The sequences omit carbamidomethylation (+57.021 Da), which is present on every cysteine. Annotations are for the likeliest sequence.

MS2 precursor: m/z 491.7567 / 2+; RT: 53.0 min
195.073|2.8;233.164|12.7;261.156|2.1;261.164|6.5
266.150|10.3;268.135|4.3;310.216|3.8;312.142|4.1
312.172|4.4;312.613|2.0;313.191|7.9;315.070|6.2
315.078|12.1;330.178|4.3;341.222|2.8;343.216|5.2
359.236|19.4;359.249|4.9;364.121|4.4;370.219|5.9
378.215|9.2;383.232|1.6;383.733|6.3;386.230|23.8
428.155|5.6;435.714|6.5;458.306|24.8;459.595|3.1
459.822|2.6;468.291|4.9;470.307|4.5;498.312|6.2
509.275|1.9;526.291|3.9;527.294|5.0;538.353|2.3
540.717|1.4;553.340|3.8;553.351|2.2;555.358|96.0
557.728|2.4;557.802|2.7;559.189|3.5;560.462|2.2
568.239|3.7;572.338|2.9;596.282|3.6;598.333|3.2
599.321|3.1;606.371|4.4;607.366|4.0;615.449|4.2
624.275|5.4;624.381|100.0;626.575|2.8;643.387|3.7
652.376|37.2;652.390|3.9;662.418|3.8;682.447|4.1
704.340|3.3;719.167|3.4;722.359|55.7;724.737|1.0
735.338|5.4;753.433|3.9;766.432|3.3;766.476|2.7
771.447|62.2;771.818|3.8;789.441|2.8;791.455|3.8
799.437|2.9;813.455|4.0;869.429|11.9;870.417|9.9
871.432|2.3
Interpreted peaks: 359.236 y3 | 458.306 y4 | 555.358 y5 | 722.359 y6 | 869.429 y7 | 261.156 b2 | 428.155 b3 | 624.275 b5 | 624.381 y6-H3PO4 | 704.340 y6-H2O | 771.447 y7-H3PO4 | 386.230 y7-H3PO4++ | 330.178 b3-H3PO4 | 526.291 b5-H3PO4 | 233.164 a2 | 596.282 a5 | 315.070 FS(+79.97) internal | 364.121 S(+79.97)PV internal
Match: LFS(+79.97)PVIAR
Certainty: 0.99
Theoretical neutral mass: 981.5049 Da | Error: -6.1 ppm | Matched intensity: 61% | From protein: DENN domain-containing protein 4C (DENND4C, Q5VZ89) | Measured neutral mass: 981.499 Da | Order not fixed by the main ion series: I6-R8

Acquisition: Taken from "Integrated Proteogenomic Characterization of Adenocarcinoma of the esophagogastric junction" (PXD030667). Species: Homo sapiens. The proteins underwent trypsin digestion. What were the spectra measured on? autoflex.